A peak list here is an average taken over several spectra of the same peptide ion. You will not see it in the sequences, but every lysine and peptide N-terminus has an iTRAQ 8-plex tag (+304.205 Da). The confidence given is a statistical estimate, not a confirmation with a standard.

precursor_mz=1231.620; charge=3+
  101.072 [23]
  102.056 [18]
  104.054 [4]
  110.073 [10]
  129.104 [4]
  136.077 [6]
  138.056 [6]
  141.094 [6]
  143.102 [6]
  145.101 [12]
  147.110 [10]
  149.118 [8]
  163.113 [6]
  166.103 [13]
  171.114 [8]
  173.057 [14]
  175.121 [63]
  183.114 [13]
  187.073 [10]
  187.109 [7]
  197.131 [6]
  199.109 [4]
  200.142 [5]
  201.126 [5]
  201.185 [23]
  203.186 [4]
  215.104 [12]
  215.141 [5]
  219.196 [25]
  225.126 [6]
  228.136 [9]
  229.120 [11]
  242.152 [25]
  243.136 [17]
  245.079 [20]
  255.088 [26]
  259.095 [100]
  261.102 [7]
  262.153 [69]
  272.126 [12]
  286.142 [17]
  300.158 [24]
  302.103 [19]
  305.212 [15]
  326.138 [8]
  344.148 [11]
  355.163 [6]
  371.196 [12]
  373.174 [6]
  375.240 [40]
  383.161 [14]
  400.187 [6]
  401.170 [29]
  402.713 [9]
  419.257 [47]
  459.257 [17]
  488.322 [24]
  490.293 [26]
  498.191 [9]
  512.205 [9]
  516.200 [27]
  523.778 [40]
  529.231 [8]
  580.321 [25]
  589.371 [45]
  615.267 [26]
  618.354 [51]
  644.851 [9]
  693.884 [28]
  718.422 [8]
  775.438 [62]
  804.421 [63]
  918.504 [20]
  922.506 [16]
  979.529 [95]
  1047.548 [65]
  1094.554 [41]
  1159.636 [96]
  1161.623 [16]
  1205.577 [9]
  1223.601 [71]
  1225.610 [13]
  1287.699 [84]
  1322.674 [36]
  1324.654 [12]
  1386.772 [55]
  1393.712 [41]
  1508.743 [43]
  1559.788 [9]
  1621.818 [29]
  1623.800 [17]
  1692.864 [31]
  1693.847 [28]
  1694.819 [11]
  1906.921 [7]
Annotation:
m/z 175.121: y1+ +R
m/z 262.153: y2+ +S
m/z 375.240: y3+ +L
m/z 488.322: y4+ +L
m/z 589.371: y5+ +T
m/z 718.422: y6+ +E
m/z 775.438: y7+ +G
m/z 922.506: y8+ +F
m/z 979.529: y9+ +G
m/z 1094.554: y10+ +D
m/z 1223.601: y11+ +E
m/z 1322.674: y12+ +V
m/z 1393.712: y13+ +A
m/z 1508.743: y14+ +D
m/z 1621.818: y15+ +L
m/z 1692.864: y16+ +A
m/z 419.257: b1+ +N
m/z 490.293: b2+ +A
m/z 618.354: b3+ +Q
m/z 804.421: b5+ +GE
m/z 1159.636: b8+ +LEI
m/z 1287.699: b9+ +Q
m/z 1386.772: b10+ +V
m/z 1205.577: y11-H2O+
m/z 1225.610: precursor-H2O+++
m/z 171.114: int. VA
m/z 173.057: int. GD
m/z 183.114: int. LS-H2O
m/z 187.073: int. GE
m/z 187.109: int. VD-CO
m/z 197.131: int. TL-H2O
m/z 200.142: int. QV-CO
m/z 201.126: int. LS
m/z 215.104: int. VD
m/z 215.141: int. TL
m/z 225.126: int. EL-H2O
m/z 228.136: int. QV
m/z 229.120: int. EV
m/z 242.152: int. IQ
m/z 243.136: int. EL
m/z 245.079: int. DE
m/z 272.126: int. VGD
m/z 286.142: int. DVA
m/z 300.158: int. GEL
m/z 302.103: int. GDE
m/z 326.138: int. DEV-H2O
m/z 344.148: int. DEV
m/z 371.196: int. EIQ
m/z 400.187: int. QVGD
m/z 401.170: int. VGDE
m/z 101.072: Imm-Q
m/z 102.056: Imm-E
m/z 305.212: tag ion
m/z 1693.847: y16+ 13C
Suggested sequence: NAQGELEIQVGDEVDVALDAVEDGFGETLLSR
Estimated confidence: almost certain
Modifications: only the fixed ones
Chemical formula: C151[13C]7H254N41[15N]O59
Explained intensity: 70%
Protein's organism: Escherichia coli

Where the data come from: organism=Escherichia coli. Peptide fragmentation: HCD.